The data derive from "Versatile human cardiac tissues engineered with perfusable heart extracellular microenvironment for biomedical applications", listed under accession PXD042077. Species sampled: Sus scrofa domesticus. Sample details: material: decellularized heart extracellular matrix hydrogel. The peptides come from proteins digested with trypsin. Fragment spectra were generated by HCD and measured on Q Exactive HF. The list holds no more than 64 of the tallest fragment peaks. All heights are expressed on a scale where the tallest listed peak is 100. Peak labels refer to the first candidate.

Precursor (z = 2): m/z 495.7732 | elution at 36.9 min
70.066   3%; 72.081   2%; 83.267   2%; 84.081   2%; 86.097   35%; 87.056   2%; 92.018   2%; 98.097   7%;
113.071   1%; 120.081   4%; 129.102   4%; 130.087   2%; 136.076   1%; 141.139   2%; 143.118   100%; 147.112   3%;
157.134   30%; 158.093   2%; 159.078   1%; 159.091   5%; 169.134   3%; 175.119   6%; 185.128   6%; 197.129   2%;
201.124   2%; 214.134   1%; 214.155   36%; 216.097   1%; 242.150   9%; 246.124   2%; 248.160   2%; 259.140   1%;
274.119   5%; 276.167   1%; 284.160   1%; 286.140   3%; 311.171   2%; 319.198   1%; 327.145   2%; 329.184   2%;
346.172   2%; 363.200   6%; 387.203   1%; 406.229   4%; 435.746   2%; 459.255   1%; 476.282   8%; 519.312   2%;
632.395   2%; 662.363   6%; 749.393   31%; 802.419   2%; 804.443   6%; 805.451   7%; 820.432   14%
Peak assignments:
- 143.118: a1
- 214.155: a2
- 86.097: imm. L/I
- 749.393: y6
- 820.432: y7
- 242.150: b2
- 476.282: y4
- 363.200: y3
- 662.363: y5
- 175.119: y1
- 274.119: internal SW
- 159.091: imm. W
- 802.419: y7-H2O
- 158.093: y1-NH3
- 329.184: b3
- 311.171: b3-H2O
- 346.172: y3-NH3
- 201.124: internal LS
- 246.124: internal SW-CO
- 259.140: y2-NH3
- 276.167: y2
- 459.255: y4-NH3
- 387.203: internal SWL
- 159.078: internal AS
Sequence: [Carbamidomethyl]-LASWLSTR (high, 90%)
Molecular formula: C44H71N13O13
Theoretical neutral mass: 989.5294 Da
Precursor error: +2.4 ppm
Explained intensity: 71%
Bond coverage: 7 of 7
Source protein: EMILIN-2 (EMILIN2, A0A0B8RTQ8)
Organism: Sus scrofa
Residues whose order the peaks leave open: none